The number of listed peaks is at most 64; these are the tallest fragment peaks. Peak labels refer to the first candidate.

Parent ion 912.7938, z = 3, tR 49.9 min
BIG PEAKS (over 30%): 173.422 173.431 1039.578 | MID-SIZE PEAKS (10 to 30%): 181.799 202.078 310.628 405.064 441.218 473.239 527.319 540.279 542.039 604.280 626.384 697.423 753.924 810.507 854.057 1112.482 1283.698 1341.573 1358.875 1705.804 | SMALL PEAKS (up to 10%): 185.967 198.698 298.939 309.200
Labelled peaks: 1039.578 (b10) | 540.279 (y4-64) | 527.319 (b5) | 1283.698 (b12) | 604.280 (y4) | 626.384 (b6) | 1112.482 (y8) | 810.507 (b8) | 473.239 (internal DPFI) | 697.423 (b7) | 441.218 (y3)
Proposed peptide: KGVEIVAINDPFIDLDYMVYM(ox)FK
Confidence in the match: probable, 90%
Explained intensity: 36%; Backbone bonds with an ion: 9 of 22

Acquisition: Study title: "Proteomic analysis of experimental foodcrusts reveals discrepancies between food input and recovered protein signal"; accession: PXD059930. Digestion of the proteins employed trypsin. MS/MS on Orbitrap Fusion, fragmentation by HCD.